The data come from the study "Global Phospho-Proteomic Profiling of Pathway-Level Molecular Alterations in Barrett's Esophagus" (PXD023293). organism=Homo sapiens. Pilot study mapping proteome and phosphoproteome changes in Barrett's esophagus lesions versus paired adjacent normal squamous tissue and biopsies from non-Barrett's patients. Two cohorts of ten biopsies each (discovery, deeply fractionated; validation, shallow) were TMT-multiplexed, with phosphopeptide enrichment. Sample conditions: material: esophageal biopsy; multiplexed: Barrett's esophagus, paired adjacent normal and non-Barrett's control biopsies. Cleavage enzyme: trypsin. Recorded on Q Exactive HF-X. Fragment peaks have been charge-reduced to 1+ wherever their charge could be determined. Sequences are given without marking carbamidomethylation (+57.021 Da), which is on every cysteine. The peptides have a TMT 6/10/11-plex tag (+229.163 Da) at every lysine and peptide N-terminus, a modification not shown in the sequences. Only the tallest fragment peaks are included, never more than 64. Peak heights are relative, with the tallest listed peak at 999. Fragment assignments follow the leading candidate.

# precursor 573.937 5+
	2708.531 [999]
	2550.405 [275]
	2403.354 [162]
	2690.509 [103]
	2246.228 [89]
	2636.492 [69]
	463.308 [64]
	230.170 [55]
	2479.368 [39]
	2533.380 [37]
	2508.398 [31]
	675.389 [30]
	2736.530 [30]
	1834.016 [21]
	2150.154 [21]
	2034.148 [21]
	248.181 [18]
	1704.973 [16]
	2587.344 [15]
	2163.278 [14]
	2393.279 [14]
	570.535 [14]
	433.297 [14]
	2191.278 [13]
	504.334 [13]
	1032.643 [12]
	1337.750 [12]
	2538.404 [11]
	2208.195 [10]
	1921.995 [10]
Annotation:
| m/z | ion |
|---|---|
| 463.308 | y2 |
| 675.389 | y4 |
| 1032.643 | y5 |
| 2208.195 | y13 |
| 1704.973 | b9 |
| 1834.016 | b10 |
| 2191.278 | b11 |
| 2403.354 | b13 |
| 2163.278 | a11 |
| 570.535 | p-NH3^5+ |
| 230.170 | cleaved tag |
Likeliest peptide: AKSEENTKEEKPDSK, 90%
Modifications: only the fixed ones
Chemical formula: C110[13C]20H218N25[15N]5O40
Cleavages seen: 5 of 14
Precursor neutral mass: 2864.649 Da